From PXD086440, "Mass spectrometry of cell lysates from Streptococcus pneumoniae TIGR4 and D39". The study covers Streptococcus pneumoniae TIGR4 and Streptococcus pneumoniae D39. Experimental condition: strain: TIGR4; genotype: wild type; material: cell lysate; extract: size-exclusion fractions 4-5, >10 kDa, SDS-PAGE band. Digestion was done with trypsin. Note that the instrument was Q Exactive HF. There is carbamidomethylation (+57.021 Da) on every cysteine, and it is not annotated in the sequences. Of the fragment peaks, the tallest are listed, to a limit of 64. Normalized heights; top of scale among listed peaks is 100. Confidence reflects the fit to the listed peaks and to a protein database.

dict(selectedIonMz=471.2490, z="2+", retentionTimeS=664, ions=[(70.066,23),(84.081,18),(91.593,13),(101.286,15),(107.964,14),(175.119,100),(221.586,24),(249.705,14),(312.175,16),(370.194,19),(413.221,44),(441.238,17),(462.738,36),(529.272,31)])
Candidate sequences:
1. KREDTHR	98%
Modifications: none
Theoretical neutral mass: 940.4839 Da
Precursor mass error: -0.5 ppm
Bonds covered: 3 of 6
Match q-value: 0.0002
Taxon: Streptococcus pneumoniae
Residues whose order the peaks leave open: K1-D4
Peak assignments:
* 175.119 = y1
* 312.175 = y2
* 413.221 = y3
* 529.272 = b4
* 462.738 = precursor-17^2
* 84.081 = K-17 immonium